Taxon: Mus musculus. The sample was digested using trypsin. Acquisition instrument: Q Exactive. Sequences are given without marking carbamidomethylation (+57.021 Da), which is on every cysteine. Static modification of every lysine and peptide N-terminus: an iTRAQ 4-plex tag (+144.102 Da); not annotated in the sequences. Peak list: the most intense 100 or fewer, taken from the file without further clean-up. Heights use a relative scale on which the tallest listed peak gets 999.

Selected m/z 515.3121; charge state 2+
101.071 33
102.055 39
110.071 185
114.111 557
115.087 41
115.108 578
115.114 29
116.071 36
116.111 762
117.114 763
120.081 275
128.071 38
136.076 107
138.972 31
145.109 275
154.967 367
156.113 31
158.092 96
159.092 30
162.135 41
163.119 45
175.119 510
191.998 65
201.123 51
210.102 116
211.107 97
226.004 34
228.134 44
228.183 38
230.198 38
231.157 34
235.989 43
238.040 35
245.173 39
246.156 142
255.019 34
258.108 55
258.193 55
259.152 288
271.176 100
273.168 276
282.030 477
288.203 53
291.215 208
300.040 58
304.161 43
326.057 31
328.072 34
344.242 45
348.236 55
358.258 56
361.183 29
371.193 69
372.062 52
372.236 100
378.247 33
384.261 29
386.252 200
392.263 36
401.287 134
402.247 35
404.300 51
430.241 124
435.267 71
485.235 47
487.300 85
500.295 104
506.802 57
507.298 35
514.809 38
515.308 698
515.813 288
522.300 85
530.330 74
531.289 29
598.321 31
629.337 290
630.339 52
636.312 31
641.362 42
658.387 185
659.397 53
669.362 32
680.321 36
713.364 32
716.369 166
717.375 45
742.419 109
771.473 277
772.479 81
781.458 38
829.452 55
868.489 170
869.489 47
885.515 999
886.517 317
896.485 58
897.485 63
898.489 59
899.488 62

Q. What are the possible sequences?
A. NIQELIR [strong] or NIQELLR [very weak]

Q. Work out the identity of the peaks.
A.
101.071,Q immonium
102.055,E immonium
114.111,tag reporter
115.108,tag reporter
115.114,tag reporter
116.111,tag reporter
117.114,tag reporter
145.109,whole tag
158.092,y1-NH3
175.119,y1
231.157,a1
259.152,b1
271.176,y2-NH3
288.203,y2
344.242,a2
371.193,internal IQE
372.236,b2
384.261,y3-NH3
401.287,y3
500.295,b3
506.802,p-NH3²⁺
530.330,y4
629.337,b4
630.339,b4 iso1
641.362,y5-NH3
658.387,y5
742.419,b5
771.473,y6
772.479,y6 iso1

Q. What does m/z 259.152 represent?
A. The ion b1 accounts for m/z 259.152: the first residue (N), charge 1+.